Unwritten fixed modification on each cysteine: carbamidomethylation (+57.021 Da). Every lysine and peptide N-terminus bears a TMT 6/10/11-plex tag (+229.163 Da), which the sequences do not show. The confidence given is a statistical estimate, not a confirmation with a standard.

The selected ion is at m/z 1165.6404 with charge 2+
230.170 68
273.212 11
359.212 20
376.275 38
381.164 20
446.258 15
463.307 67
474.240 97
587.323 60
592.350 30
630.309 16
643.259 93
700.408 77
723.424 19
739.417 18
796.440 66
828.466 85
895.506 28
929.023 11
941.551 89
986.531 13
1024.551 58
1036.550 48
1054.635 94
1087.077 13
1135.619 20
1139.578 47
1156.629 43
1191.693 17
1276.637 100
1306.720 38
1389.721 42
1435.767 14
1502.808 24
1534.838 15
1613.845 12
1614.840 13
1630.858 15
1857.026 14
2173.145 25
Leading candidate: EDLIQLIHDEVGFESK, high
Modifications: only the fixed ones | Molecular formula: C99[13C]8H170N22[15N]2O33 | Cleavages seen: 15 of 15 | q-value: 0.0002 | Protein match: HU family DNA-binding protein (DQK91_09315, A0A6P1ZGJ5) | Location: 4-19 | Organism: Oceanidesulfovibrio marinus | Neutral mass: 2329.266 Da
Explained peaks:
ion	m/z
intact tag	230.17
b1	359.21
y1	376.28
y2	463.31
b2	474.24
b3	587.32
y3	592.35
y9-17(2+)	630.31
b4	700.41
y4	739.42
y5	796.44
b5	828.47
y6	895.51
y14(2+)	929.02
b6	941.55
y15(2+)	986.53
y7	1024.55
b7	1054.64
y8	1139.58
p-18(2+)	1156.63
b8	1191.69
y9	1276.64
b9	1306.72
y10	1389.72
b10	1435.77
y11	1502.81
b11	1534.84
y12-17	1613.85
y12-17 isotope	1614.84
y12	1630.86
y14	1857.03

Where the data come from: The origin of the sample is Oceanidesulfovibrio marinus. Experimental condition: run type: fraction series; strain: CS1; material: cells. Proteolysis: trypsin. Spectra were acquired by HCD fragmentation; the instrument was Q Exactive Plus.